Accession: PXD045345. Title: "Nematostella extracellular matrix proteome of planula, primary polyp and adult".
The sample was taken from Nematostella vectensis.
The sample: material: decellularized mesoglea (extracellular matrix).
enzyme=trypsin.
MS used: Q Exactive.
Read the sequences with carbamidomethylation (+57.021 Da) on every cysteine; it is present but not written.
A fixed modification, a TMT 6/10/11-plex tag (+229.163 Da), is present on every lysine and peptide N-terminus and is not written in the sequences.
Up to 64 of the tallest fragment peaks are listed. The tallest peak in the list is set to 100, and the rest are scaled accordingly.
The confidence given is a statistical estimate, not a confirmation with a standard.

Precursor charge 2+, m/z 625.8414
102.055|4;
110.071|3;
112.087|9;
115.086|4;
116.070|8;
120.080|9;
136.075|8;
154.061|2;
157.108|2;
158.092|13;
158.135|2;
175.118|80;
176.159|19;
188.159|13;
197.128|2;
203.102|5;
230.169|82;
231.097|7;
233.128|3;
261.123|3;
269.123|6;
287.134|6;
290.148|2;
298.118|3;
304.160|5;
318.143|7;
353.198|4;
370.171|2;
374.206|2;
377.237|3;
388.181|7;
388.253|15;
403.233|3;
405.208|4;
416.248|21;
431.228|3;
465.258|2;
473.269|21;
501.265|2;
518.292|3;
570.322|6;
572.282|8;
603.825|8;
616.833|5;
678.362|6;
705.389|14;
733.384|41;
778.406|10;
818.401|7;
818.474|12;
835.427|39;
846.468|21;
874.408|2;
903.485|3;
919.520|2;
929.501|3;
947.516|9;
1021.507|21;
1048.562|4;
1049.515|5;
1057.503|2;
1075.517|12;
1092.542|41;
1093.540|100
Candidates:
- WGPYLTER, 99%
Mods: only the fixed ones; Calculated monoisotopic mass: 1249.6658 Da; Bond coverage: 7 of 7; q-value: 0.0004; Protein match: Mannosylglycerate hydrolase MGH1-like glycoside hydrolase domain-containing protein (NEMVEDRAFT_v1g208515, A7S8Q7); Protein positions: 39-46; Protein's organism: Nematostella vectensis; Observed mass: 1249.668 Da
Fragment assignments: 102.055: imm(E), 112.087: imm(R-NH3), 136.075: imm(Y), 157.108: y1-H2O, 158.092: y1-NH3, 175.118: y1, 203.102: int. TE-CO, 230.169: intact tag, 231.097: int. TE, 233.128: int. PY-CO, 261.123: int. PY, 287.134: y2-NH3, 304.160: y2, 318.143: int. GPY, 374.206: int. PYL, 388.181: y3-NH3, 388.253: a1, 405.208: y3, 416.248: b1, 431.228: int. GPYL, 473.269: b2, 501.265: y4-NH3, 518.292: y4, 570.322: b3, 616.833: parent-H2O^2, 705.389: a4, 733.384: b4, 778.406: y6, 818.401: y7-NH3, 818.474: a5, 835.427: y7, 846.468: b5, 919.520: a6, 929.501: b6-H2O, 947.516: b6